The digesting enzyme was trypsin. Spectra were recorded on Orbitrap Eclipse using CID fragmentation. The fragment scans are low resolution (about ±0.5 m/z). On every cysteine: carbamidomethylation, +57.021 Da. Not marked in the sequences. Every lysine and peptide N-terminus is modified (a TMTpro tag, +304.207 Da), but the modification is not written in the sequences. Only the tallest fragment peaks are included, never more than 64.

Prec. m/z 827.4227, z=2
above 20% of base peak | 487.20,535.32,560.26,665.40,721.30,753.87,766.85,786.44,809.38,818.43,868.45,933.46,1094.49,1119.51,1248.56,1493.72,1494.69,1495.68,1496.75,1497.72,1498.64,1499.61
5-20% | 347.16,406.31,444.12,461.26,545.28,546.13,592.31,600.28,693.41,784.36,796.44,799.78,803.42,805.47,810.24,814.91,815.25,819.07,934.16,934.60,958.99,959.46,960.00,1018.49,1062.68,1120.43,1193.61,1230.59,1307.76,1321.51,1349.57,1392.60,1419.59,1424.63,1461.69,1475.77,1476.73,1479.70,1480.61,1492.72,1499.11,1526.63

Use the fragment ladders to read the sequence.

Converting the precursor at m/z 827.4227 (2+) to neutral mass gives 1652.831 Da.

Series: y; read from: C-terminus; start: water plus a proton (19.018):
y ion 461.26: +442.24 = an unresolved gap
y ion 560.26: +99.00 = V
y ion 786.44: +226.18 = possibly E + P, or L/I + L/I
y ion 933.46: +147.02 = F
y ion 1062.68: +129.22 = E
y ion 1119.51: +56.83 = G
y ion 1248.56: +129.05 = E
End of the y ladder to MH+: 405.28 = T with the terminal +304.21

From a start of one proton (1.007), the b ions read from the N-terminal end:
b1 406.31: +405.30 = T with the terminal +304.21
b2 535.32: +129.01 = E
b3 592.31: +56.99 = G
b4 721.30: +128.99 = E
b5 868.45: +147.15 = F
b7 1094.49: +226.04 = possibly E + P, or L/I + L/I
b8 1193.61: +99.12 = V
b9 1321.51: +127.90 = Q
b10 1392.60: +71.09 = A
b11 1479.70: +87.10 = S
Interval from the last b ion to the full peptide (MH+ less H2O): 156.13 = R

Putting the steps together: TEGEF[226.04 Da]VQASR. This is not a full sequence.

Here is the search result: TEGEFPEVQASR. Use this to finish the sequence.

226.04 = PE (calculated 226.095)
The whole peptide comes to 1652.833 Da, against 1652.831 measured.

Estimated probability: 0.99
Fragment annotation:
mz,ion
406.31,b1
444.12,y4-NH3
461.26,y4
535.32,b2
560.26,y5
592.31,b3
693.41,a4
721.30,b4
786.44,y7
818.43,p-H2O²⁺
868.45,b5
933.46,y8
1062.68,y9
1094.49,b7
1119.51,y10
1120.43,y10 iso1
1193.61,b8
1230.59,y11-H2O
1248.56,y11
1321.51,b9
1392.60,b10
1461.69,b11-H2O
1479.70,b11
1480.61,b11 iso1